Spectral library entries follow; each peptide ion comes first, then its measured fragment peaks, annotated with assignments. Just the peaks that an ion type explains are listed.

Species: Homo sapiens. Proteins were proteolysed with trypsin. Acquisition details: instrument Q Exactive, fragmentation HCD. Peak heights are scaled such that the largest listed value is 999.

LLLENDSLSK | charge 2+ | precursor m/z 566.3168
129.1024 144 y1-H2O
130.0863 38 y1-NH3
147.1128 100 y1
199.1805 935 a2
227.1753 514 b2
234.1447 94 y2
347.2288 61 y3
357.1765 41 int. LEN
434.2610 116 y4
453.2320 61 y8(2+)
549.2883 50 y5
663.3306 295 y6
774.3619 82 y7-H2O
792.3734 456 y7
887.4438 46 y8-H2O
905.4565 999 y8
1018.5403 161 y9
Match confidence: very strong